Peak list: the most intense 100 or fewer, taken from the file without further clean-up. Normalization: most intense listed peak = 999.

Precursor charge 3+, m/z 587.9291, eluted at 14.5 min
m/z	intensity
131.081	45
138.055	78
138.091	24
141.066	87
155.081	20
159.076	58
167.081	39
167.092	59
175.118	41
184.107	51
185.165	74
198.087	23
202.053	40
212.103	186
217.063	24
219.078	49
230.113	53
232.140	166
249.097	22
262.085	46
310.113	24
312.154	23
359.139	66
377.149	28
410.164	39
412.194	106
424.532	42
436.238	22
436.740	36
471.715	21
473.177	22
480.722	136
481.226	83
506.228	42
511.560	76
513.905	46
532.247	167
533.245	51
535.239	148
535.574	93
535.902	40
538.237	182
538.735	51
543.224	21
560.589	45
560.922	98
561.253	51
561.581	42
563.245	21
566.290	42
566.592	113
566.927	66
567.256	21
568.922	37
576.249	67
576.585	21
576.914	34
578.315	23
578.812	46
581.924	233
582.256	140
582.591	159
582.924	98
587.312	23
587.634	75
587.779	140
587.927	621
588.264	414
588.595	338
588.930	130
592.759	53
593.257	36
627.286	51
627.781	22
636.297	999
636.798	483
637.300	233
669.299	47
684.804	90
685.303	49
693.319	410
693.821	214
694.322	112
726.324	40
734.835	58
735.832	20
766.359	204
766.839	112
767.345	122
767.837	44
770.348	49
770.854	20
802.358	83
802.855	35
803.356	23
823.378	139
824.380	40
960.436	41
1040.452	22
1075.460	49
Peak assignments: y1+ 175.12; y2+ 232.14; y6+ 532.25; y7+ 726.32; y8+ 823.38; y8++ 412.19; y9+ 960.44; y9++ 480.72; y10+ 1075.46; y10++ 538.24; y12++ 636.30; y13++ 693.32; y14++ 766.84; y14+++ 511.56; y15++ 802.36; y15+++ 535.24; y16+++ 568.92; b2+ 159.08; b3+ 230.11; b4+ 377.15; y9-H2O++ 471.72; y12-H2O++ 627.29; y13-NH3++ 684.80; y14-CH4SO++ 734.84; b2-H2O+ 141.07; b3-H2O+ 212.10; b4-H2O+ 359.14; b5-H2O+ 473.18; b7-H2O+ 669.30; a2+ 131.08; precursor-CH4SO+++ 566.59; precursor-H2O+++ 581.92; precursor+++ 587.93; int. AM(ox) 219.08; int. M(ox)N 262.09; int. PVD 312.15; y9++ 13C 481.23; y15+++ 13C 535.57; y10++ 13C 538.74; precursor-CH4SO+++ 13C 566.93; precursor-CH4SO+++ 13C2 567.26; precursor-H2O+++ 13C 582.26; precursor-H2O+++ 13C2 582.59; precursor-H2O+++ 13C3 582.92; precursor+++ 13C 588.26; precursor+++ 13C2 588.60; precursor+++ 13C3 588.93; y12++ 13C 636.80; y12++ 13C2 637.30; y13-NH3++ 13C 685.30; y13++ 13C 693.82; y13++ 13C2 694.32; y14++ 13C 767.35; y15++ 13C 802.86; y15++ 13C2 803.36; y8+ 13C 824.38
Ranked matches:
#1 GTAM(ox)NPVDHPH(cam)GGGEGR (70%)
#2 other (30%)

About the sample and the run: Sample conditions: method: data-dependent acquisition. Digestion: trypsin. Spectra were acquired by HCD fragmentation.